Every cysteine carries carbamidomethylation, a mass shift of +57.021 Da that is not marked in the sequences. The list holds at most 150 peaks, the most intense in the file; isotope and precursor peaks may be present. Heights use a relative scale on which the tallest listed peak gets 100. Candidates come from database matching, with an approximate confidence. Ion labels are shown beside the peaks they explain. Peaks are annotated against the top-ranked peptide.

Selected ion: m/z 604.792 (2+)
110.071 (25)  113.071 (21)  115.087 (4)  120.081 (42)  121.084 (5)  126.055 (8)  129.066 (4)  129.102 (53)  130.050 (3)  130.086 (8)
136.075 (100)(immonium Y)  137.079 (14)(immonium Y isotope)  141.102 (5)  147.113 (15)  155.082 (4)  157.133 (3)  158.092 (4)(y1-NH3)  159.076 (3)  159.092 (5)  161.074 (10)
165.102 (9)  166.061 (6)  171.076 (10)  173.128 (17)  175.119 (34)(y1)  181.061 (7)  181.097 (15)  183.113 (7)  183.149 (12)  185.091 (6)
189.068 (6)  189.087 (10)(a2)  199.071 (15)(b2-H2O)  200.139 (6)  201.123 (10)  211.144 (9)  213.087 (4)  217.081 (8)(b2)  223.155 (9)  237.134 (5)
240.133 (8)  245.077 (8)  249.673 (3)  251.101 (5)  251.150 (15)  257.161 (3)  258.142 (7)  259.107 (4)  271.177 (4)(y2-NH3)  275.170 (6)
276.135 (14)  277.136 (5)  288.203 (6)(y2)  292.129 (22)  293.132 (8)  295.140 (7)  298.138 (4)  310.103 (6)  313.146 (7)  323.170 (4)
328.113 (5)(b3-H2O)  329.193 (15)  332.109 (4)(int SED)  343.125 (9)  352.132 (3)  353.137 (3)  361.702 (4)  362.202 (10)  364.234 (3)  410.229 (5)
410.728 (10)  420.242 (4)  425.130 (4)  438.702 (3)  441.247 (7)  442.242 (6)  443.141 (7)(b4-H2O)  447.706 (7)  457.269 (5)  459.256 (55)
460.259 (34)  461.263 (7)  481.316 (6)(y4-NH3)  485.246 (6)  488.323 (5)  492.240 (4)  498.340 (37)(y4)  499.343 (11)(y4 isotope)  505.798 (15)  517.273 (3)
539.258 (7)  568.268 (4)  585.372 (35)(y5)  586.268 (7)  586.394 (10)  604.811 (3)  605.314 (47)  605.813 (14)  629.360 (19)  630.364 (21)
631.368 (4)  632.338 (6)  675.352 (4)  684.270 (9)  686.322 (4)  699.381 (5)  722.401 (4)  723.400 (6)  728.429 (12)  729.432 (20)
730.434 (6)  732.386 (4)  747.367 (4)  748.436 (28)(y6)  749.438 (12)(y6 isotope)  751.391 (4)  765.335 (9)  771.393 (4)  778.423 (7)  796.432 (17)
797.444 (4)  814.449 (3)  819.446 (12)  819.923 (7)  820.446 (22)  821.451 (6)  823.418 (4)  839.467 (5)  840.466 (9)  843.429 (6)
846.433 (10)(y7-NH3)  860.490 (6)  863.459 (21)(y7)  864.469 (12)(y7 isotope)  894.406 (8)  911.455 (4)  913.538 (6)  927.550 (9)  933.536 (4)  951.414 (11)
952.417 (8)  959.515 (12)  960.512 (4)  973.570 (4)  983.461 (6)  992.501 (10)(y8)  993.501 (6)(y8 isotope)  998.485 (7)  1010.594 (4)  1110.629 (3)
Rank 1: ESEDYSPLIR
Posterior probability: 0.99
Formula: C52H81N13O20
Calculated monoisotopic mass: 1207.5721 Da
Matched intensity: 26%
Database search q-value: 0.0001
Protein match: Ubiquitin-protein ligase E3A (Ube3a, O08759)
Residues: 137-146
Protein's organism: Mus musculus
Observed mass: 1207.569 Da
Order not fixed by the main ion series: E1-S2, P7-L8
Probably mixed in: GMYQVGLPSQK (2+, m/z 604.31): y1 147.113, b2 189.068, y2 275.170, b3 352.132, y3 362.202, y4 459.256, y6 629.360, y7 728.429

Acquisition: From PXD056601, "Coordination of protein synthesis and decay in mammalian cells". This one is from Mus musculus. The study asks how changes in global protein synthesis rates alter protein degradation and dilution rates in mammalian cells. It combines live-cell imaging and modelling with label-free proteomics of mouse fibroblasts (NIH/3T3) and mouse embryonic stem cells (CGR8) treated with cycloheximide or DMSO vehicle. enzyme=trypsin. Acquisition: HCD on Orbitrap Exploris 480.